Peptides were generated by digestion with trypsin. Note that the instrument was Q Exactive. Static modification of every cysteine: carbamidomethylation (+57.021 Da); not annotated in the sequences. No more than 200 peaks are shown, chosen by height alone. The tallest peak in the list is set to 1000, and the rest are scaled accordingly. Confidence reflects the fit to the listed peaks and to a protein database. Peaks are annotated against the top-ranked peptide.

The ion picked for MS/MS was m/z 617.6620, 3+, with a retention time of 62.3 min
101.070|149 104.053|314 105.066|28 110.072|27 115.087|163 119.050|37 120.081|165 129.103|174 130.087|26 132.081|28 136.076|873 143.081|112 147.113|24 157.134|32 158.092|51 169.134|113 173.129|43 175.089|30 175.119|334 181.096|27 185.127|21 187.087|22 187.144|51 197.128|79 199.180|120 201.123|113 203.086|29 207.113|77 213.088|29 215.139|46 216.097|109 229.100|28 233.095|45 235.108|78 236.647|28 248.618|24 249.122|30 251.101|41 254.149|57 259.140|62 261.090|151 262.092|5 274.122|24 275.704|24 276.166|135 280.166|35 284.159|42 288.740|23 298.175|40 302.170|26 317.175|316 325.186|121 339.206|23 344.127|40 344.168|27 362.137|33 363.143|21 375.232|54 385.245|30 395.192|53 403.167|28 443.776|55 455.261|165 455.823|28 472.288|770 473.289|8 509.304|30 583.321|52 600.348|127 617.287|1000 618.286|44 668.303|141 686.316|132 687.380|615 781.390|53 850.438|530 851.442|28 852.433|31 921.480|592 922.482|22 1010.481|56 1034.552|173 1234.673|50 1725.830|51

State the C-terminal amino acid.
That is arginine (R).

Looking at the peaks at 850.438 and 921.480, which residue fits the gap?
The difference is 71.042, which corresponds to alanine (A), residue mass 71.037.

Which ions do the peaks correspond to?
175.119 y1 +R; 276.166 y2 +T; 375.232 y3 +V; 472.288 y4 +P; 236.647 y4^2; 600.348 y5 +Q; 687.380 y6 +S; 850.438 y7 +Y; 921.480 y8 +A; 1034.552 y9 +I; 1234.673 y11 +SI; 143.081 b2 +AA; 274.122 b3 +M; 403.167 b4 +E; 158.092 y1-NH3; 259.140 y2-NH3; 455.261 y4-NH3; 583.321 y5-NH3; 686.316 b7-H2O; 115.087 a2; 157.134 IA-CO internal; 169.134 PV-CO internal; 173.129 LS-CO internal; 175.089 AM-CO internal; 185.127 IA internal; 187.144 TL-CO internal; 197.128 PV internal; 201.123 LS internal; 203.086 AM internal; 207.113 AY-CO internal; 215.139 TL internal; 216.097 SQ internal; 233.095 ME-CO internal; 235.108 AY internal; 251.101 YS internal; 261.090 ME internal; 280.166 PVT-H2O internal; 284.159 TLS-H2O internal; 298.175 PVT internal; 302.170 TLS internal; 325.186 QPV internal; 344.127 MET-H2O internal; 362.137 MET internal; 385.245 SIIA internal; 101.070 imm. Q; 104.053 imm. M; 136.076 imm. Y; 262.092 ME internal M+1; 473.289 y4 M+1; 851.442 y7 M+1; 922.482 y8 M+1

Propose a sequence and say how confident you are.
AAMETLSIIAYSQPVTR
Reliability: 99%
Also possible: nothing close

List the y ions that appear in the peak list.
y1, y2, y3, y4, y5, y6, y7, y8, y9 and y11.

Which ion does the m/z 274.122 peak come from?
That peak, m/z 274.122, is b3: the first 3 residues (AAM), charge 1+.

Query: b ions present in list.
b2, b3 and b4.

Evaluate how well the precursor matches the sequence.
The expected m/z is 617.6609, making the error +1.8 ppm.